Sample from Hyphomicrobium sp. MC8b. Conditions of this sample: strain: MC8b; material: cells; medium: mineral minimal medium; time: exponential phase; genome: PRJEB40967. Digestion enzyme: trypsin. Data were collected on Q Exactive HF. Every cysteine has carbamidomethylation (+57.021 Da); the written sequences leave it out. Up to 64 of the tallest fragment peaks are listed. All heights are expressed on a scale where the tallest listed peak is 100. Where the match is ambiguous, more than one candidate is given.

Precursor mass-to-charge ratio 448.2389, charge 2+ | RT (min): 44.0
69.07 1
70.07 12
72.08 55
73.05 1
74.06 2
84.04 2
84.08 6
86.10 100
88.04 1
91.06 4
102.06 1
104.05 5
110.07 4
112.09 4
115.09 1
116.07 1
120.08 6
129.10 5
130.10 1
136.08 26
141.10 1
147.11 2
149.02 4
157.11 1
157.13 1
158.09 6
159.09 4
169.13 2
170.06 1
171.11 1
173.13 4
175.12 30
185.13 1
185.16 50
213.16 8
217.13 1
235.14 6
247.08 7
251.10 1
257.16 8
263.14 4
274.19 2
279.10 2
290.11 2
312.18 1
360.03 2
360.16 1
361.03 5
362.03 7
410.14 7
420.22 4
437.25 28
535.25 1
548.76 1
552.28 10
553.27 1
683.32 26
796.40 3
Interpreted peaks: 175.12 = y1 +R, 274.19 = y2 +V, 437.25 = y3 +Y, 552.28 = y4 +D, 683.32 = y5 +M, 796.40 = y6 +I, 213.16 = b2 +VI, 157.11 = y1-H2O, 158.09 = y1-NH3, 257.16 = y2-NH3, 420.22 = y3-NH3, 535.25 = y4-NH3, 185.16 = a2, 235.14 = internal-YV-CO, 247.08 = internal-MD, 251.10 = internal-DY-CO, 263.14 = internal-YV, 279.10 = internal-DY, 360.16 = internal-IMD, 410.14 = internal-MDY, 72.08 = imm(V), 86.10 = imm(L/I), 88.04 = imm(D), 104.05 = imm(M), 112.09 = imm(R-NH3), 136.08 = imm(Y)
Sequence: VIMDYVR
Confidence in the match: secure
Modified residues: none | Molecular formula: C40H66N10O11S | Calculated monoisotopic mass: 894.4633 Da | Explained intensity: 81% | Backbone bonds with an ion: 6 of 6 | Protein: KDO2-lipid IV(A) lauroyltransferase (SAMN04488557_4034, A0A1I7NWJ0) | Residues: 195-201 | Residues whose order the peaks leave open: none